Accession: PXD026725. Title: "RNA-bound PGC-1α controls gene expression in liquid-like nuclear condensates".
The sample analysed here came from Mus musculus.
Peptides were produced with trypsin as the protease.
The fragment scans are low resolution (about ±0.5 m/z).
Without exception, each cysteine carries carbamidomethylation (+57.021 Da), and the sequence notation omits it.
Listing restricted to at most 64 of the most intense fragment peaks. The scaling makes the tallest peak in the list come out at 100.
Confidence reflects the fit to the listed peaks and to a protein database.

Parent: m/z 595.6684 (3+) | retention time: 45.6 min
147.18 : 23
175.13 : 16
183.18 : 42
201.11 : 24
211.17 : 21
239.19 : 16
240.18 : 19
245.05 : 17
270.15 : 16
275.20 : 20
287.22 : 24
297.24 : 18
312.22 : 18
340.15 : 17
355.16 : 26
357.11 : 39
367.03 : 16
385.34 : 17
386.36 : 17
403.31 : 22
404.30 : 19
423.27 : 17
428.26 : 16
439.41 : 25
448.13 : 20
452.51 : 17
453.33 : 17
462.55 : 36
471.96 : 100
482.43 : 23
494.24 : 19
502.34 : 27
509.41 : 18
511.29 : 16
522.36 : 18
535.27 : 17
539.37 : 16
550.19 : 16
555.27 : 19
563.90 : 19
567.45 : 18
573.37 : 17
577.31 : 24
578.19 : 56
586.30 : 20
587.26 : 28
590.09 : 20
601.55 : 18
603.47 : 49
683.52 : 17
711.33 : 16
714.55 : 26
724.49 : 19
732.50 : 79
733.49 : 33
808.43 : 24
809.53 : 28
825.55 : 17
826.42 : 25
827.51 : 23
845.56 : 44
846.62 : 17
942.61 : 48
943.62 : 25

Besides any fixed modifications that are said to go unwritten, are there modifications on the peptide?
No, there is none to report.

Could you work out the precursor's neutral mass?
A neutral mass of 1783.983 Da follows from (m/z − 1.00728) × 3.

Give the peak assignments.
147.18: y1 | 275.20: y2 | 287.22: a2 | 385.34: y3-H2O | 403.31: y3 | 423.27: y7++ | 471.96: y8++ | 502.34: y4 | 522.36: y9++ | 539.37: b4-NH3 | 603.47: y5 | 732.50: y6 | 733.49: y6 isotope | 845.56: y7 | 846.62: y7 isotope | 942.61: y8 | 943.62: y8 isotope

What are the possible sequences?
QWKIEGTPLETVQKK, probability 99%

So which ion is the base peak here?
That peak, m/z 471.96, is y8++: the last 8 residues (PLETVQKK), charge 2+.

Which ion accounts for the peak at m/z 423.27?
m/z 423.27 is identified as y7++, representing the last 7 residues (LETVQKK), charge 2+.

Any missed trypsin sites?
2, after K3 and K14.